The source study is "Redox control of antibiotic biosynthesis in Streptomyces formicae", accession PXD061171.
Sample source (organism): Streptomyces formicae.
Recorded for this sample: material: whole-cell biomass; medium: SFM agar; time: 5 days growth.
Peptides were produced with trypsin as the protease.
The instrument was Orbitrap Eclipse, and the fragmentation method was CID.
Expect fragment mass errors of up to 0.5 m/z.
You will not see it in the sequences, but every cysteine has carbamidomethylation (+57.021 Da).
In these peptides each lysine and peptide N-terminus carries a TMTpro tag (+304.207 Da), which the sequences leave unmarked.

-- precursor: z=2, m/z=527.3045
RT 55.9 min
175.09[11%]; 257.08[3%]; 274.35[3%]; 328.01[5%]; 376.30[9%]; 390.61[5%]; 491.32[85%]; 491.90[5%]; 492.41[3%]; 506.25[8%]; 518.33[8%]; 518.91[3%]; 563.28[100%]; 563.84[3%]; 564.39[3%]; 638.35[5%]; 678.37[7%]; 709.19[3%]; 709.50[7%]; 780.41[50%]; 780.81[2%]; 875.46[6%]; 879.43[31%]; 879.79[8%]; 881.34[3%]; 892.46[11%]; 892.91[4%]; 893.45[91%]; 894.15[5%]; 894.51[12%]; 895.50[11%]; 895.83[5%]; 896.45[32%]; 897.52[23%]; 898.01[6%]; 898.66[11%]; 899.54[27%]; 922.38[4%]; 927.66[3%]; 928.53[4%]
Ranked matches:
1. ADFAAVR - very strong
PTMs: only the fixed ones | Molecular formula: C41[13C]7H77N11[15N]2O13 | Precursor mass error: +0.5 ppm | Explained intensity: 51% | Protein: cAMP-binding proteins-catabolite gene activator and regulatory subunit of cAMP-dependent protein kinase (KY5_0683, A0A291Q1T7) | Location: 194-200 | Species: Streptomyces formicae | Precursor neutral mass: 1052.594 Da | Order not fixed by the main ion series: none
Peak labels: 175.09 [y1], 257.08 [y2-NH3], 376.30 [b1], 491.32 [b2], 518.33 [p-H2O^2], 563.28 [y5], 638.35 [b3], 678.37 [y6], 709.50 [b4], 780.41 [b5], 879.43 [b6]